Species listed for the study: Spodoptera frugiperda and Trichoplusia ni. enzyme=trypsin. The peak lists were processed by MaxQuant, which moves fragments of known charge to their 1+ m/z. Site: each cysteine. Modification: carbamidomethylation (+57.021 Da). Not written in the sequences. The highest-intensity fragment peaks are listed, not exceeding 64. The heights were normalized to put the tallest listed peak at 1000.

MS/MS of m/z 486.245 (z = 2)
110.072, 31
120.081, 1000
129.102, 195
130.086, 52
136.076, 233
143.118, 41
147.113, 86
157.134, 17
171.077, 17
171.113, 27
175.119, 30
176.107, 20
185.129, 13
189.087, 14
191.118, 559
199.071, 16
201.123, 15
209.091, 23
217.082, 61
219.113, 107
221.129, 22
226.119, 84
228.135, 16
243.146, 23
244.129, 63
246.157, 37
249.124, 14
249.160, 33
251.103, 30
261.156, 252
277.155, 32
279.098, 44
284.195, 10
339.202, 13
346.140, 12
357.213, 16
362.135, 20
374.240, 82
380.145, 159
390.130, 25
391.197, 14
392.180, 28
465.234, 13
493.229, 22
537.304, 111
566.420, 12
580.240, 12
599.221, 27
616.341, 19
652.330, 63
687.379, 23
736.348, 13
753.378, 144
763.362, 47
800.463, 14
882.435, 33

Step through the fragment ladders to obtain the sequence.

Precursor: m/z 486.245; charge: 2+; neutral mass: 970.475 Da.

y-ion ladder, read starting at the C-terminus, from H2O plus a proton (19.018):
y1 147.113: +128.095 = K
y2 261.156: +114.043 = N
y3 374.240: +113.084 = L/I
y4 537.304: +163.064 = Y
y5 652.330: +115.026 = D
y6 753.378: +101.048 = T
Final y -> MH+: 218.10 = a mass that would fit A + F

Reading, N- to C-terminus: [218.10 Da]TDYLNK (unresolved stretches are given as masses). L stands for leucine or isoleucine, which have the same mass.

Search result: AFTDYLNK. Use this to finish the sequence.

Gap 218.10 -> AF (218.106)
The whole peptide comes to 970.476 Da, against 970.475 measured.

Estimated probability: 99%
Identified fragments: {"immonium F": 120.081, "a2": 191.118, "y2": 261.156, "immonium Y": 136.076, "y1-H2O": 129.102, "int(TDY)": 380.145, "y6": 753.378, "y4": 537.304, "b2": 219.113, "y1": 147.113, "y3": 374.240, "y5": 652.330, "y2-NH3": 244.129, "int(TD)": 217.082, "y1-NH3": 130.086, "int(DY)": 279.098, "int(YL-CO)": 249.160, "y7-H2O": 882.435, "int(YL)": 277.155, "int(DY-CO)": 251.103, "int(DYL)": 392.180, "y2-H2O": 243.146, "int(FT-CO)": 221.129, "int(TDYL)": 493.229, "int(TDY-H2O)": 362.135, "int(LN)": 228.135, "y3-NH3": 357.213, "int(TD-H2O)": 199.071, "int(FT)": 249.124, "int(YLN)": 391.197, "int(TD-CO)": 189.087, "y6-NH3": 736.348, "b5-H2O": 580.240}